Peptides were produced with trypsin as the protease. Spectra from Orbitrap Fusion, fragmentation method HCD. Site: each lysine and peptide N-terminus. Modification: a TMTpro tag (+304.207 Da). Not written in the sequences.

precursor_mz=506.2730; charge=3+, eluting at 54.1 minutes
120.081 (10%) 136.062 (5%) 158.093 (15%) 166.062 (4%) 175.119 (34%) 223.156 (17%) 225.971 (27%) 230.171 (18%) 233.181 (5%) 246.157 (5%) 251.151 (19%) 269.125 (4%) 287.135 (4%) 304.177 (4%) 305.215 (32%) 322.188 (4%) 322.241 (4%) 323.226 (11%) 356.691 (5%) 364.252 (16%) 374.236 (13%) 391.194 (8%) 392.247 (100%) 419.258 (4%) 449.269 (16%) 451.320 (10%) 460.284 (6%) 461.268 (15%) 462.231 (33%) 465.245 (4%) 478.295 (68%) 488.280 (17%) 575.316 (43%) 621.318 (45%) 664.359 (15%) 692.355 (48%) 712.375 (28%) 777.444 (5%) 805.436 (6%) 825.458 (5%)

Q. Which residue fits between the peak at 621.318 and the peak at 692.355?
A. Gap of 71.037 observed, consistent with residue mass 71.037 for alanine (A).

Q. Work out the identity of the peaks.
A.
b1 392.247
b4 692.355
b3 621.318
y5 575.316
y1 175.119
y4 462.231
whole tag 305.215
y6 712.375
internal LH 251.151
internal LH-CO 223.156
a1 364.252
a4 664.359
y1-NH3 158.093
y3 391.194
b5 805.436
y6++ 356.691
a5 777.444
y7 825.458
internal ALH 322.188
y2-NH3 287.135

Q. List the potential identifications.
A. SDNALHLASER
Assignment confidence: 0.99
Other possibilities: none

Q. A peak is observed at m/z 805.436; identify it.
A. m/z 805.436 is identified as b5, representing the first 5 residues (SDNAL), charge 1+.

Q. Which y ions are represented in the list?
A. y1, y3, y4, y5, y6 and y7.

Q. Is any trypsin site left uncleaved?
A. Count: 0.